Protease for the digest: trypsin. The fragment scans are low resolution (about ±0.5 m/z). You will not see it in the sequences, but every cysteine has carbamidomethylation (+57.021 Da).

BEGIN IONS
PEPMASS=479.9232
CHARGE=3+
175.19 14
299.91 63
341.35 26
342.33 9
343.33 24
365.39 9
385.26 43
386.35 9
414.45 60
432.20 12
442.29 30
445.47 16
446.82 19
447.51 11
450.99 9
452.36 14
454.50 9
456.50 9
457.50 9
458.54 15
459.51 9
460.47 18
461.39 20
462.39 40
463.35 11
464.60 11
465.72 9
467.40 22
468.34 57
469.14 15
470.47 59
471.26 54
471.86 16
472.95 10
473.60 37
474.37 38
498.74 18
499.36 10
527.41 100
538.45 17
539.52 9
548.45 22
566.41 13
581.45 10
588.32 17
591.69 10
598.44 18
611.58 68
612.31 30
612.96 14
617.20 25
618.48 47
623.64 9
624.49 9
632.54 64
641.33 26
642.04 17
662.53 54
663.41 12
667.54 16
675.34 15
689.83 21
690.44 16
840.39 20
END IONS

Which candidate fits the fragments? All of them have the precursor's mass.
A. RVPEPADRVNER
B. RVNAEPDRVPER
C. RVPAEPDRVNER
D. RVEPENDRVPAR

The peptide is RVEPENDRVPAR (D). b and y ions matched to peaks: 5 for A, 7 for B, 5 for C and 15 for D.

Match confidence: 99%
Peak annotations:
175.19: y1
343.33: y3
442.29: y4
598.44: y5
299.91: y5++
414.45: y7++
527.41: y9++
641.33: y11++
385.26: b3
840.39: b7
498.74: b8++
548.45: b9++
632.54: b11++
386.35: b3 13C